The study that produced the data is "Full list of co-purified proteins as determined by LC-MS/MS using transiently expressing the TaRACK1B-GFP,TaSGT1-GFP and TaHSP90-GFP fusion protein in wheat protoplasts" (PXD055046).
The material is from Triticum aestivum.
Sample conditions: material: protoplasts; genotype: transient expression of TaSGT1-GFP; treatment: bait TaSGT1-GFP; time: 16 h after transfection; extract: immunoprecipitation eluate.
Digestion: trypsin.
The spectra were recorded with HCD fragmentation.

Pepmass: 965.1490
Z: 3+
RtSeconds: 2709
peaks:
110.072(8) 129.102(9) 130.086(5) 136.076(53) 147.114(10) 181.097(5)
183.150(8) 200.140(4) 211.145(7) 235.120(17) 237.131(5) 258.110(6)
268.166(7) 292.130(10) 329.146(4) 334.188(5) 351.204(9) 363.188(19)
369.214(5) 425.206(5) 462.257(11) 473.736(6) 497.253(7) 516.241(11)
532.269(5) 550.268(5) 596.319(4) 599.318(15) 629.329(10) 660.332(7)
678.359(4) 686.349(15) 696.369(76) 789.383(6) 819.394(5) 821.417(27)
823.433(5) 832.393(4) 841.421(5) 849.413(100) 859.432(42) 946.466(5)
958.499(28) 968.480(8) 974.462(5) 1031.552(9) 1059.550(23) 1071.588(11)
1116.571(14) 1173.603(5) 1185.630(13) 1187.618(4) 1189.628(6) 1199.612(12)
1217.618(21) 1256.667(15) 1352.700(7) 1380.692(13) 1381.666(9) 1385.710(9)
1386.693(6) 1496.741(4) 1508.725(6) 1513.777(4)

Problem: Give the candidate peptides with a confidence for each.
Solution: TREEIGYPLGTYQEANLVYPHVSEK
Match confidence: near certain

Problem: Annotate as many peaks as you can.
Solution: 110.072: immonium H | 129.102: y1-H2O | 130.086: y1-NH3 | 136.076: immonium Y | 147.114: y1 | 183.150: internal PL-CO | 211.145: internal PL | 235.120: internal PH | 258.110: internal QE | 268.166: internal PLG | 292.130: internal YQ | 329.146: internal QEA | 334.188: internal PHV | 363.188: y3 | 369.214: internal PLGT | 425.206: b7^2 | 462.257: y4 | 473.736: b8^2 | 497.253: internal VYPH | 516.241: b4 | 599.318: y5 | 629.329: b5 | 660.332: internal PLGTYQ | 678.359: y6-H2O | 686.349: b6 | 696.369: y6 | 819.394: b14^2 | 821.417: a7 | 832.393: b7-NH3 | 841.421: y7-H2O | 849.413: b7 | 859.432: y7 | 946.466: b8 | 958.499: y8 | 968.480: b17^2 | 1031.552: a9 | 1059.550: b9 | 1071.588: y9 | 1116.571: b10 | 1185.630: y10 | 1189.628: a11 | 1199.612: b11-H2O | 1217.618: b11 | 1256.667: y11 | 1380.692: b12 | 1385.710: y12 | 1496.741: y13-NH3 | 1513.777: y13